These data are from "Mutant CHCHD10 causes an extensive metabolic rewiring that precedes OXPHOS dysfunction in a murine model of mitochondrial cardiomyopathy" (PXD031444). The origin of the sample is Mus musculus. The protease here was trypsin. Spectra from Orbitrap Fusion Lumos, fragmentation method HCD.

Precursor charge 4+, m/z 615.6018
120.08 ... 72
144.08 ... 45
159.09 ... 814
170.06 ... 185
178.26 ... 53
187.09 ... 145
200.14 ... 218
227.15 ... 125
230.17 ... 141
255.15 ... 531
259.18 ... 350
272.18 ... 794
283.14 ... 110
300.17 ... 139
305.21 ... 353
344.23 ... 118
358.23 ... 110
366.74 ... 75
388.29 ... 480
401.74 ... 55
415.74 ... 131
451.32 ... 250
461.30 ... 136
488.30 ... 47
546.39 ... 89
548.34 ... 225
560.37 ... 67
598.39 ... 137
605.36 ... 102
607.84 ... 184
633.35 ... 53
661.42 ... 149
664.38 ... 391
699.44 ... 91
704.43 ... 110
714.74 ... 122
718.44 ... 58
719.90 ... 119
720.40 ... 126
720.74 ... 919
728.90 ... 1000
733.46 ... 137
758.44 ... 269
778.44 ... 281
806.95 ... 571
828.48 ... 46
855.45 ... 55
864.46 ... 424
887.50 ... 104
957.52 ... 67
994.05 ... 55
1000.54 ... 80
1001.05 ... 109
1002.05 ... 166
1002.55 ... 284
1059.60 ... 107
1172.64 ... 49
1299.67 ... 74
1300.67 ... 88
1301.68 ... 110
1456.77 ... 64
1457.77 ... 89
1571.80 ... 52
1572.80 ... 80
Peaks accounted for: 451.32 is y1, 598.39 is y2, 699.44 is y3, 828.48 is y4, 957.52 is y5, 607.84 is y7 2+, 664.38 is y8 2+, 728.90 is y9 2+, 778.44 is y10 2+, 806.95 is y11 2+, 864.46 is y12 2+, 720.74 is y13 3+, 758.44 is y14 3+, 300.17 is b2, 366.74 is b3 2+, 719.90 is y9-H2O 2+, 855.45 is y12-H2O 2+, 358.23 is b3-NH3 2+, 415.74 is b4-NH3 2+, 887.50 is b5-NH3, 272.18 is a2, 546.39 is int LK(+304.21), 548.34 is int K(+304.21)D, 605.36 is int K(+304.21)DG, 661.42 is int LK(+304.21)D, 704.43 is int K(+304.21)DGV, 718.44 is int LK(+304.21)DG, 120.08 is immonium F, 159.09 is immonium W, 305.21 is intact tag, 720.40 is y9-H2O 2+ M+1
Sequences that fit:
- WLK(+304.21)DGVELTREETFK(+304.21)	0.99
Mods: a TMTpro tag on K3 and a TMTpro tag on K15
Chemical formula: C100[13C]14H181N23[15N]4O32
Monoisotopic mass: 2458.3717 Da
Precursor error: +2.6 ppm
Intensity explained: 65%
Bonds covered: 13 of 14
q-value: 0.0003
From protein: Myosin-binding protein C, cardiac-type (Mybpc3, O70468)
Location: 482-496
Organism: Mus musculus
Precursor neutral mass: 2458.378 Da
Order not fixed by the main ion series: T9-R10